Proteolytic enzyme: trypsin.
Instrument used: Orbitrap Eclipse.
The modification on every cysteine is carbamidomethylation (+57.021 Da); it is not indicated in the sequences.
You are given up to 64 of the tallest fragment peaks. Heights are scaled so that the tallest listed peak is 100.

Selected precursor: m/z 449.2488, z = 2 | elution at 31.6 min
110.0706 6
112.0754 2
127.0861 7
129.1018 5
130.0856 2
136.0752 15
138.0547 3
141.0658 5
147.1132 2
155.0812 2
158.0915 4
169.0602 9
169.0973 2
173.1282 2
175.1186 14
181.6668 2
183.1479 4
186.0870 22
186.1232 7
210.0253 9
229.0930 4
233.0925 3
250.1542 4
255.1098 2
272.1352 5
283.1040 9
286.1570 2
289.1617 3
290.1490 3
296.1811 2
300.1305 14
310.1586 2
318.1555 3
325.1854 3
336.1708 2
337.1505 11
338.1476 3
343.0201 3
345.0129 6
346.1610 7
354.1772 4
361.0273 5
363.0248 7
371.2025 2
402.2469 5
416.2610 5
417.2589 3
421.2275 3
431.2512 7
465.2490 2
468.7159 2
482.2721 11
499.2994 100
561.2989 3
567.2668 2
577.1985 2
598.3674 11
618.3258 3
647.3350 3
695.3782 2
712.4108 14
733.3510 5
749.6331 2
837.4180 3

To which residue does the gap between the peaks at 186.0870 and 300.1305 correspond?
A difference of 114.0435 is observed; it matches asparagine (N), residue mass 114.0429.

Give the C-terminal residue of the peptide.
Residue: arginine (R).

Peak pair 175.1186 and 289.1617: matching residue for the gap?
With a residue mass of 114.0429, asparagine (N) matches the gap of 114.0431.

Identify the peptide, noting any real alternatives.
* ANNVPLNR (0.99)

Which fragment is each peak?
a2	158.0915
b2-NH3	169.0602
y1	175.1186
b2	186.0870
internal NN	229.0930
y4^2+	250.1542
a3	272.1352
b3-NH3	283.1040
y2	289.1617
b3	300.1305
internal PLN	325.1854
y3	402.2469
y4-NH3	482.2721
y4	499.2994
y5	598.3674
y6-NH3	695.3782
y6	712.4108

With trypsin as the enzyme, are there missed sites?
None were missed.

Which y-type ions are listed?
y1, y2, y3, y4, y5 and y6.

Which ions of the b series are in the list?
b2 and b3.